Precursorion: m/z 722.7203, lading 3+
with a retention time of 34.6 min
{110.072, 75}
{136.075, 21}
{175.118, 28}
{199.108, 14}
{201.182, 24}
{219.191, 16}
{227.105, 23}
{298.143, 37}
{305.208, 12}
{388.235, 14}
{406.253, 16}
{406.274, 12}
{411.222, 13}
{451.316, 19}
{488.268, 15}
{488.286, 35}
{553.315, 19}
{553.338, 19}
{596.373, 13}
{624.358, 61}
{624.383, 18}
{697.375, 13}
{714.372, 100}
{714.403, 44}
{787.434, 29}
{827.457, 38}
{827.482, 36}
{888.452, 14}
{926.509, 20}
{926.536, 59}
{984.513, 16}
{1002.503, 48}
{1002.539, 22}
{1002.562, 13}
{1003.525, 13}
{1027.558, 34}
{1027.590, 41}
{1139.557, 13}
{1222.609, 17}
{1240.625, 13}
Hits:
1) [iTRAQ8plex]-TFAYTNHTVLPEALER, high, 99%
Mods: an iTRAQ 8-plex tag on the N-terminus
Elemental formula: C91[13C]7H152N25[15N]O29
Share of listed intensity explained: 61%
Backbone bonds with an ion: 11 of 15
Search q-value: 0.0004
Source protein: Alpha-1,4 glucan phosphorylase (PYGL, A0ABI7WQR6)
Residues: 372-387
Taxon: Felis catus
Fragment ions:
110.072 immonium H
136.075 immonium Y
175.118 y1
305.208 cleaved tag
406.253 b1
411.222 LPEA internal
488.286 y4
553.338 b2
596.373 a3
624.358 b3
714.372 y6
787.434 b4
827.457 y7
926.536 y8
984.513 b6-H2O
1002.503 b6
1027.590 y9
1139.557 b7
1222.609 b8-H2O
1240.625 b8

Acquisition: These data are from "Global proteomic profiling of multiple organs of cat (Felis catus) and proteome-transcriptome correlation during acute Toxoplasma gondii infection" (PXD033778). Origin (species): Felis catus. Sample details: time: 7 days post-infection. Enzyme used for proteolysis: trypsin. These spectra were measured on TripleTOF 5600.